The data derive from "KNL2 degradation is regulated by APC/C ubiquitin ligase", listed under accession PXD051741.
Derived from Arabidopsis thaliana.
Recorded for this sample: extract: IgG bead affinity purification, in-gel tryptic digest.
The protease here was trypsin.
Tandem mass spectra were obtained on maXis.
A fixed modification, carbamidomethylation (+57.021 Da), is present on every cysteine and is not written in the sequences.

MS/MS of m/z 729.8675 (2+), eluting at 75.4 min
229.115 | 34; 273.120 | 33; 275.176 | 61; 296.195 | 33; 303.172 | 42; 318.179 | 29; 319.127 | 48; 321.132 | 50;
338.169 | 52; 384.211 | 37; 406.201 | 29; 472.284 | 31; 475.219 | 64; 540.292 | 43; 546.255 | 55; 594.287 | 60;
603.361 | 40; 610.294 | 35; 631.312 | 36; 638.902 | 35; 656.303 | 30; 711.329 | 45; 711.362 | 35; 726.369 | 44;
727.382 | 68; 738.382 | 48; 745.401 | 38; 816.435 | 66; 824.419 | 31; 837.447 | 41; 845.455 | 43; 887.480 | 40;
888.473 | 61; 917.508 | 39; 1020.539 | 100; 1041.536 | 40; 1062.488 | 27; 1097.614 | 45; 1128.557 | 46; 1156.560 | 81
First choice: (+26)-IYDGFVSFVTER (35%)
Measured neutral mass: 1457.720 Da
Peak annotations: 275.176 (a(2)) | 303.172 (b(2)) | 475.219 (b(4)) | 738.382 (y(6)) | 837.447 (y(7)) | 1041.536 (y(9)) | 1156.560 (y(10))